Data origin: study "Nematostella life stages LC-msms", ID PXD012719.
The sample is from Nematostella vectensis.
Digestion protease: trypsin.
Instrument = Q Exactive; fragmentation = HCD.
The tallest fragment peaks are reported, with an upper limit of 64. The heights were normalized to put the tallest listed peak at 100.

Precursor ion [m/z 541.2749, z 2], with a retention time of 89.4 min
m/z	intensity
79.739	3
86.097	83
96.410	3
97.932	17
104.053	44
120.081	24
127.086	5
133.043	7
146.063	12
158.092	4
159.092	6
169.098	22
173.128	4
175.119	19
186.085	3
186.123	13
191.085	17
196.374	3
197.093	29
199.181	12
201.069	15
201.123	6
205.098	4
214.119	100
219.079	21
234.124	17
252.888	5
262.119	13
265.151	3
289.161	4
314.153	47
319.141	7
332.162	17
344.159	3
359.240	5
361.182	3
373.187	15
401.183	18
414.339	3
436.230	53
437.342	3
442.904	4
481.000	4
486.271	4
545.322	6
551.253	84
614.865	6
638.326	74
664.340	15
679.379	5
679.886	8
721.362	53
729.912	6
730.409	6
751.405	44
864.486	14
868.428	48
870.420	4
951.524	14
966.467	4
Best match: VNFGIN(+0.98)GFGR - near certain
Molecular formula: C49H72N14O14 | Monoisotopic mass: 1080.5352 Da | Share of listed intensity explained: 54% | Cleavages seen: 6 of 9 | Stretches of unproven order: V1-N2, G7-G9
What each peak is: 86.097: imm L/I; 120.081: imm F; 158.092: y1-NH3; 175.119: y1; 186.123: a2; 197.093: b2-NH3; 205.098: int. FG; 214.119: b2; 234.124: int. NF-CO; 262.119: int. NF; 319.141: int. NFG; 344.159: b3-NH3; 361.182: b3; 401.183: b4-NH3; 436.230: y4; 551.253: y5; 664.340: y6; 721.362: y7; 868.428: y8